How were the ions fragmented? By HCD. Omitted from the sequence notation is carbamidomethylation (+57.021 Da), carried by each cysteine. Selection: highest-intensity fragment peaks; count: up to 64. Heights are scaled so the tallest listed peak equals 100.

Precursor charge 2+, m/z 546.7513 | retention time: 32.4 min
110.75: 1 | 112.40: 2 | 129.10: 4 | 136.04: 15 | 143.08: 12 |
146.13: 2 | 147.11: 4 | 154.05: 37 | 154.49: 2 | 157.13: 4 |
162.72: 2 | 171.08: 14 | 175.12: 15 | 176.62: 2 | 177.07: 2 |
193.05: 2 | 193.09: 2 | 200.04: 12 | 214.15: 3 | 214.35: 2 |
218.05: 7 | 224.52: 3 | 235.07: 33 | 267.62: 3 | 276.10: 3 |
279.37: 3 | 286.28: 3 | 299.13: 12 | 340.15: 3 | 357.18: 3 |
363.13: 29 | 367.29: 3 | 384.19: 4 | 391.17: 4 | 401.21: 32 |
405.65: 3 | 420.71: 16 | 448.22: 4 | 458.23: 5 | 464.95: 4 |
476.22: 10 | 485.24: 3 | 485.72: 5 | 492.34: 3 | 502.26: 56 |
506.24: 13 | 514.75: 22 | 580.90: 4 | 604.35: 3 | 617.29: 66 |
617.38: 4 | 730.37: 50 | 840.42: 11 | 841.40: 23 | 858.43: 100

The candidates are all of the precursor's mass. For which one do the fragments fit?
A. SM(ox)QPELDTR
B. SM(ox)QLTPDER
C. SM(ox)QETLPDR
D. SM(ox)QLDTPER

Option D.

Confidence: confident
Annotated peaks:
171.08: b2-CH4SO+
175.12: y1+
235.07: b2+
276.10: M(ox)Q internal
299.13: b3-CH4SO+
357.18: y6-NH3++
363.13: b3+
384.19: y3-NH3+
401.21: y3+
420.71: y7-H2O++
448.22: a4+
476.22: b4+
485.24: y4-NH3+
502.26: y4+
514.75: precursor-CH4SO++
617.29: y5+
730.37: y6+
840.42: y7-H2O+
841.40: y7-NH3+
858.43: y7+